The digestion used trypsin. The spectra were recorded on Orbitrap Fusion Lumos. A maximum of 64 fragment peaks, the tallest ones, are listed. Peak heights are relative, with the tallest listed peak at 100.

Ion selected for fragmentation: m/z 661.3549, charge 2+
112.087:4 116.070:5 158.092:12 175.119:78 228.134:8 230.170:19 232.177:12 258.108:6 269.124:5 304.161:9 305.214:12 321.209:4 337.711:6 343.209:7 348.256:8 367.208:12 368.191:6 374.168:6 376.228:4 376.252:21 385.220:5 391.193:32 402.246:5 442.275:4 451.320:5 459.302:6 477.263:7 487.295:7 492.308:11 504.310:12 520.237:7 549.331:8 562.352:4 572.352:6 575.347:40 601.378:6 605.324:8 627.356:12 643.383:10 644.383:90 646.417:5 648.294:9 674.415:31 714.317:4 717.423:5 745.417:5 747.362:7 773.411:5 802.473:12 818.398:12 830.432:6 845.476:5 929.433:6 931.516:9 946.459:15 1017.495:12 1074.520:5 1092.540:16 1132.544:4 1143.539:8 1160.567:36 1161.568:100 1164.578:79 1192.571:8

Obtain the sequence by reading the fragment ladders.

The precursor m/z of 661.3549 at charge 2+ translates to a neutral mass of 1320.695 Da.

y ladder (C-terminus first), start = water + proton (19.018):
y1 175.119: +156.101 = R
y2 304.161: +129.042 = E
y3 391.193: +87.032 = S
y4 520.237: +129.044 = E
y5 648.294: +128.057 = Q
y6 747.362: +99.068 = V
y7 818.398: +71.036 = A
y8 946.459: +128.061 = Q
Delta mass, final y ion to intact peptide (MH+): 375.24 = A with the terminal +304.21

Here is the b series, read from the N-terminus and starting from a proton (1.007):
b1 376.252: +375.245 = A with the terminal +304.21
b2 504.310: +128.058 = Q
b3 575.347: +71.037 = A
b4 674.415: +99.068 = V
b5 802.473: +128.058 = Q
b6 931.516: +129.043 = E
From the last b ion to the whole peptide (MH+ - H2O): 372.18 = maybe W + W

This spectrum was matched to [+304.2071]-AQAVQESER, which has a computed mass of 1320.696 Da.

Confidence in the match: 0.99
Labelled peaks: {"y1": 175.12, "b3": 575.35, "y3": 391.19, "b4": 674.42, "b1": 376.25, "y8": 946.46, "b2": 504.31, "whole tag": 305.21, "y1-NH3": 158.09, "y7": 818.40, "b5": 802.47, "y5": 648.29, "b6": 931.52, "y2": 304.16, "a1": 348.26, "y4": 520.24, "y6": 747.36, "y3-NH3": 374.17, "y8-NH3": 929.43, "a4": 646.42, "Imm-R-NH3": 112.09}